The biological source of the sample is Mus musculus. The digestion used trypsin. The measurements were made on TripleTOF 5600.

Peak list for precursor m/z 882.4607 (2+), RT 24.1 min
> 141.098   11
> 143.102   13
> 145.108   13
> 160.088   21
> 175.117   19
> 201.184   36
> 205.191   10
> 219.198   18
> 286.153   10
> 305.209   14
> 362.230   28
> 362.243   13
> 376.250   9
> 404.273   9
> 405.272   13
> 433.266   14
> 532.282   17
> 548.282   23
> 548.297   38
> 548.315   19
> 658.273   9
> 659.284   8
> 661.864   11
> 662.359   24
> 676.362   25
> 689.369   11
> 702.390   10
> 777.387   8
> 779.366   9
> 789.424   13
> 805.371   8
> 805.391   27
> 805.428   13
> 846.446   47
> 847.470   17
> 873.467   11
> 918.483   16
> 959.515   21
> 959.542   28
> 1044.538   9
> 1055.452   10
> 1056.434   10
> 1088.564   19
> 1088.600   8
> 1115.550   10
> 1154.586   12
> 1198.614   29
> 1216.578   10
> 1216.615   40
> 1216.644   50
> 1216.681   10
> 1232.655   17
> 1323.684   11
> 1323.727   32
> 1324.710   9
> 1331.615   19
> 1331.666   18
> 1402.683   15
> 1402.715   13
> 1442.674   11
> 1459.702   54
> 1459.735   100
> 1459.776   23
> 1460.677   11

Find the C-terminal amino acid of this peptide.
R, arginine.

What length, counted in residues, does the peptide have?
Peptide length = 15 residues.

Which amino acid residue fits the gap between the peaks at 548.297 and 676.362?
A gap of 128.065 fits glutamine (Q), residue mass 128.059.

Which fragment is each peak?
175.12 (y1 +R); 532.28 (y5); 702.39 (y7 +AV); 789.42 (y8 +S); 846.45 (y9 +G); 959.52 (y10 +I); 1088.56 (y11 +E); 1216.62 (y12 +Q); 1331.67 (y13 +D); 1402.68 (y14 +A); 362.23 (b1 +(+304.21)-G); 433.27 (b2 +A); 548.30 (b3 +D); 676.36 (b4 +Q); 805.39 (b5 +E); 918.48 (b6 +I); 1232.66 (b10); 286.15 (y2-NH3); 1198.61 (y12-H2O); 1044.54 (b8-H2O); 1115.55 (b9-H2O); 405.27 (a2); 873.47 (precursor-H2O(2+))

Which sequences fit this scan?
1. (+304.21)-GADQEIGSAVSAAQR	confident

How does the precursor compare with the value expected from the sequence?
The expected m/z is 882.4631, making the error -2.7 ppm.